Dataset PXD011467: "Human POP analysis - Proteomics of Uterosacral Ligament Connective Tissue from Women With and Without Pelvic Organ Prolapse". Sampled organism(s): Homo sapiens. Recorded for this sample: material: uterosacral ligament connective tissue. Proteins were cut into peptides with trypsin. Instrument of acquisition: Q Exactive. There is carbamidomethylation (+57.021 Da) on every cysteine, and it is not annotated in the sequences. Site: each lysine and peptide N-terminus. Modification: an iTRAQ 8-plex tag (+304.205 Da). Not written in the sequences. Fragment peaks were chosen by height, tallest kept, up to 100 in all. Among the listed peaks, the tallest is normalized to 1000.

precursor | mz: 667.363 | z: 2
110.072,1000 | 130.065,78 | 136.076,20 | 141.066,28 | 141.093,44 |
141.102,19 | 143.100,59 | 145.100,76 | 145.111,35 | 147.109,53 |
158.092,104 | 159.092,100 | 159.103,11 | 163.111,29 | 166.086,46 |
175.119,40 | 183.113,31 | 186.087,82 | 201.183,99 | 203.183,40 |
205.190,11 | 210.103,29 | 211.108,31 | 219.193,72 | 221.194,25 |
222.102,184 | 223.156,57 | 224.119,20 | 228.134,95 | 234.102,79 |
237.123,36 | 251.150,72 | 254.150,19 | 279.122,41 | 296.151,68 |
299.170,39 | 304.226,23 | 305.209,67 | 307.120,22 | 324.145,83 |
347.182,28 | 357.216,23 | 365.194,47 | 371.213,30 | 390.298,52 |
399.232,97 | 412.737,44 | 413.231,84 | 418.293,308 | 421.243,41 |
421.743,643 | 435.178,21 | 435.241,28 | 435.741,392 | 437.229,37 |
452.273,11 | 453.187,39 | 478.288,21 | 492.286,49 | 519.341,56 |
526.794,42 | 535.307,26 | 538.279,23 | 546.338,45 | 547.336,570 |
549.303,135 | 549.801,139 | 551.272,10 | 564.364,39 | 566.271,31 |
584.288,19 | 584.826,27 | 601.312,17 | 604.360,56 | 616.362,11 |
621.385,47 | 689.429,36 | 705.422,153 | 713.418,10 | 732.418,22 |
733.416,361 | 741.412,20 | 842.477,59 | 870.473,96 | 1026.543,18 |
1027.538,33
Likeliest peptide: IEWHLNAF - high
PTMs: only the fixed ones | Molecular formula: C57[13C]7H92N15[15N]O15 | Monoisotopic mass: 1332.7133 Da | Intensity explained: 62% | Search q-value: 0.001 | Species: Homo sapiens | Observed mass: 1332.711 Da | Termini: one end was not made by the enzyme
Peak assignments:
mz,ion
110.072,Imm-H
158.092,int. NA-CO
159.092,Imm-W
166.086,y1
186.087,int. NA
223.156,int. HL-CO
228.134,int. LN
237.123,y2
251.150,int. HL
296.151,int. WH-CO
299.170,int. LNA
305.209,cleaved tag
324.145,int. WH
365.194,int. HLN
390.298,a1
418.293,b1
435.178,int. EWH-H2O
435.741,b4(2+)
437.229,int. WHL
453.187,int. EWH
492.286,b5(2+)
519.341,a2
547.336,b2
549.303,b6(2+)
549.801,b6(2+)+i
551.272,int. WHLN
566.271,int. EWHL
584.288,y5-NH3
584.826,b7(2+)
601.312,y5
705.422,a3
733.416,b3
842.477,a4
870.473,b4